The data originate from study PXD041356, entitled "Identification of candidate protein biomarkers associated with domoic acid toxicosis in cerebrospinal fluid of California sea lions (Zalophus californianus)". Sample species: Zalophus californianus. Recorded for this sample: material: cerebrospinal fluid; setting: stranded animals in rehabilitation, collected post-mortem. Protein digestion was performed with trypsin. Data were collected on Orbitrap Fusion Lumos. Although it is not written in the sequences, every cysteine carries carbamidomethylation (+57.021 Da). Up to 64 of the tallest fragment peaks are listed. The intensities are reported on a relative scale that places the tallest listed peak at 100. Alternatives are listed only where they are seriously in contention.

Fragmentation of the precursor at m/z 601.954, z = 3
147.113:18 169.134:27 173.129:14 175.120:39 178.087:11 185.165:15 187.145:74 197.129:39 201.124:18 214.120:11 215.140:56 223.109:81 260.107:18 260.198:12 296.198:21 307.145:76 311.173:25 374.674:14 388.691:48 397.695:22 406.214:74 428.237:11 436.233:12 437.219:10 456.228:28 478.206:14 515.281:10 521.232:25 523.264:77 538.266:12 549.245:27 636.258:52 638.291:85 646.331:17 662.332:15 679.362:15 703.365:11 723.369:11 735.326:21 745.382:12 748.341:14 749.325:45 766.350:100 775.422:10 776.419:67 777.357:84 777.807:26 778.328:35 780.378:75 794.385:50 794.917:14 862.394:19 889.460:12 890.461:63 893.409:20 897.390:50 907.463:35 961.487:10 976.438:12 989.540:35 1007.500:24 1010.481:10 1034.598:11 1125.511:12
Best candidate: QQTHALDIMQDSFNR
Confidence: firm
Modifications: none; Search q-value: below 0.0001; Organism: Zalophus californianus; Measured neutral mass: 1802.840 Da; Order taken from the database: Q1-L6, F13-N14
Assignments: 175.120 (y(1)) | 374.674 (y(6)-H2O++) | 388.691 (b(7)-H2O++) | 397.695 (b(7)++) | 436.233 (y(3)) | 437.219 (HALD internal) | 478.206 (b(4)-NH3) | 523.264 (y(4)) | 549.245 (b(5)-NH3) | 638.291 (y(5)) | 662.332 (b(6)-NH3) | 679.362 (b(6)) | 748.341 (y(6)-H2O) | 749.325 (y(6)-NH3) | 766.350 (y(6)) | 777.357 (b(7)-NH3) | 794.385 (b(7)) | 889.460 (b(8)-H2O) | 897.390 (y(7)) | 907.463 (b(8)) | 1010.481 (y(8)) | 1125.511 (y(9))
Further peaks fit a co-eluting peptide: KGTDIMYTGTVDCWR (3+), giving 515.281 (b(5)) | 521.232 (y(3)) | 636.258 (y(4)) | 735.326 (y(5))